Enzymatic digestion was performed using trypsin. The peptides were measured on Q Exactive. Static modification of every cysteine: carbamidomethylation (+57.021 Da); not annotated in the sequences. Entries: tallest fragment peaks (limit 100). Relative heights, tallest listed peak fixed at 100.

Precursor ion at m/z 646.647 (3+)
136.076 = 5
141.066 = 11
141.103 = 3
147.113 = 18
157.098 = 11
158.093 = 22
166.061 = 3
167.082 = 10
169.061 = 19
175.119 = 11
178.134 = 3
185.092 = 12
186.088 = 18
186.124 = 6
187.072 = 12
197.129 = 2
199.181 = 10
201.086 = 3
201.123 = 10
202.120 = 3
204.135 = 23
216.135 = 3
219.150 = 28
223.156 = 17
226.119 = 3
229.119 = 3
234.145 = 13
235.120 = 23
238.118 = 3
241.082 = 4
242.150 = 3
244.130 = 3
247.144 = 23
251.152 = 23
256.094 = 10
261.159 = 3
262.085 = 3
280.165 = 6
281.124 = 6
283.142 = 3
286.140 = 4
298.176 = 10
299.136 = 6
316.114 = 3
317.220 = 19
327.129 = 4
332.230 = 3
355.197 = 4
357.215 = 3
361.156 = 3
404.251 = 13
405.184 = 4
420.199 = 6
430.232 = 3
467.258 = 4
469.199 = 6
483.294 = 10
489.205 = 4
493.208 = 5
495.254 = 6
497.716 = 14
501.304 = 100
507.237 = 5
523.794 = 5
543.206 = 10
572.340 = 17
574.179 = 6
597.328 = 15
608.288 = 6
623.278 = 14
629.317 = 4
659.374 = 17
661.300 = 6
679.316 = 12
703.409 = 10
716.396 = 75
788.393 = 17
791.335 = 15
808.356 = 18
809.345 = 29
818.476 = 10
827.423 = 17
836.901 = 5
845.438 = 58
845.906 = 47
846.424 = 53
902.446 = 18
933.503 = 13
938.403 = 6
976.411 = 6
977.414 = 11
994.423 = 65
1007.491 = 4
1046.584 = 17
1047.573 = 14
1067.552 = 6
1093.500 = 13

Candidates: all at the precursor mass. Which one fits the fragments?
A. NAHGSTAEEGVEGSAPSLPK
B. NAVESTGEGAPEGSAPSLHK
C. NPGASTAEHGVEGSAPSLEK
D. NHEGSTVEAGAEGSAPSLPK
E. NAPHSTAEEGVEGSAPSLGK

Answer E: NAPHSTAEEGVEGSAPSLGK. The counts of b and y ions that match are 3 for A, 2 for B, 1 for C, 2 for D and 21 for E.

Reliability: high
Explained peaks: 147.113 -> y1 | 157.098 -> internal GV | 158.093 -> a2 | 167.082 -> internal PS-H2O | 169.061 -> b2-NH3 | 185.092 -> internal PS | 186.088 -> b2 | 186.124 -> y2-H2O | 187.072 -> internal EG | 201.086 -> internal AE | 201.123 -> internal SL | 204.135 -> y2 | 229.119 -> internal VE | 235.120 -> internal PH | 242.150 -> y5-H2O^2 | 251.152 -> y5^2 | 280.165 -> internal PSL-H2O | 283.142 -> b3 | 286.140 -> internal EGV | 298.176 -> internal PSL | 316.114 -> internal EEG | 317.220 -> y3 | 355.197 -> internal PSLG | 404.251 -> y4 | 420.199 -> b4 | 469.199 -> b9^2 | 483.294 -> y5-H2O | 489.205 -> b10-NH3^2 | 497.716 -> b10^2 | 501.304 -> y5 | 507.237 -> b5 | 572.340 -> y6 | 608.288 -> b6 | 623.278 -> internal PHSTAE | 659.374 -> y7 | 661.300 -> b7-H2O | 679.316 -> b7 | 716.396 -> y8 | 791.335 -> b8-NH3 | 808.356 -> b8 | 827.423 -> y9-H2O | 845.438 -> y9 | 976.411 -> b10-H2O | 994.423 -> b10 | 1093.500 -> b11